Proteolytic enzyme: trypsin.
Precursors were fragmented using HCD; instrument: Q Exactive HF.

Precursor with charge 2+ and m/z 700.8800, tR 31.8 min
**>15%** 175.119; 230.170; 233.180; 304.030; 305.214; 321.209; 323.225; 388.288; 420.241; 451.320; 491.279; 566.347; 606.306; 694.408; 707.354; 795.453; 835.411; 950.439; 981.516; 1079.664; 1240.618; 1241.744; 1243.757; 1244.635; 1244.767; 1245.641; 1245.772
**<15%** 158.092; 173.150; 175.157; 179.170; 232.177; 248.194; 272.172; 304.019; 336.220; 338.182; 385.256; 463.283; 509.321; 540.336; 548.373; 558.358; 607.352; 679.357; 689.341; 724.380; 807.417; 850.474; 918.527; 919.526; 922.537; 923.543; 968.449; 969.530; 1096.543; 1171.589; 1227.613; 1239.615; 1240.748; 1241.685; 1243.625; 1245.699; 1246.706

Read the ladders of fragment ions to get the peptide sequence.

A neutral mass of 1399.745 Da follows from the precursor at m/z 700.8800 with charge 2+.

y ladder from the C-terminus, baseline water + proton = 19.018:
y1 451.320: +432.302 = K(+304.21)
y2 566.347: +115.027 = D
y3 694.408: +128.061 = Q
y4 795.453: +101.045 = T
y? 981.516: +186.063 = a gap consistent with W, or A + D, or E + G
Interval from the last y ion to the full peptide (MH+): 419.24 = D with the terminal +304.21

b-ion series, N-terminus onward, starting at 1.007 (a proton):
b1 420.241: +419.234 = D with the terminal +304.21
b2 491.279: +71.038 = A
b3 606.306: +115.027 = D
b4 707.354: +101.048 = T
b5 835.411: +128.057 = Q
b6 950.439: +115.028 = D
Between the last b ion and the whole peptide (MH+ - H2O): 432.30 = K(+304.21)

Record: peptide [TMTpro]-DADTQDK[TMTpro], matched; mass 1399.744 Da, calculated.

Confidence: very high, 99%
Fragment annotation:
420.241 → b1
451.320 → y1
606.306 → b3
305.214 → cleaved tag
950.439 → b6
795.453 → y4
566.347 → y2
707.354 → b4
981.516 → y6
491.279 → b2
835.411 → b5
694.408 → y3
689.341 → b4-H2O
463.283 → a2
679.357 → a4
807.417 → a5